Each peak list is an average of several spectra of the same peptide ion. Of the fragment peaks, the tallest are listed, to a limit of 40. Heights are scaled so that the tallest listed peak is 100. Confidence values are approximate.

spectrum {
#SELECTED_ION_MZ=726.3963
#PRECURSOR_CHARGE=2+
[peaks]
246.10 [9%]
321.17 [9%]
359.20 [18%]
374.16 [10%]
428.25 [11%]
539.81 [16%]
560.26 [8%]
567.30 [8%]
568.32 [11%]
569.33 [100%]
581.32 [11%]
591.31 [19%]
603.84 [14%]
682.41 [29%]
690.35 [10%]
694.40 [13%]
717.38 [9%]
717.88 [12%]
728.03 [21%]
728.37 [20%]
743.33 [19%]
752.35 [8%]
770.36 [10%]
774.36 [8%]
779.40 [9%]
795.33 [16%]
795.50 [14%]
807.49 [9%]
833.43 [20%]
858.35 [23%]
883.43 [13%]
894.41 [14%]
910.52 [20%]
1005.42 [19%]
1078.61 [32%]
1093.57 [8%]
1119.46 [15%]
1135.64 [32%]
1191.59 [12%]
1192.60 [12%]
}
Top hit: SSAAGPADLLPLPSR (0.99)
Modified residues: none | Molecular formula: C63H106N18O21 | Calculated mass: 1450.7780 Da | Bond coverage: 8 of 14 | Order taken from the database: S1-A3, P6-A7, P11-L12, P13-R15
Identified fragments: y3 at 359.20, y5 at 569.33, y6 at 682.41, y7 at 795.50, y8 at 910.52, y10 at 1078.61, y10++ at 539.81, y11 at 1135.64, y11++ at 568.32, y12++ at 603.84, b3 at 246.10, b5 at 374.16, b9 at 770.36, b10 at 883.43, b12 at 1093.57, b9-H2O at 752.35, prec-H2O++ at 717.38, prec-NH3++ at 717.88

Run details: The sample originates from Zea mays. The method of fragmentation was CID.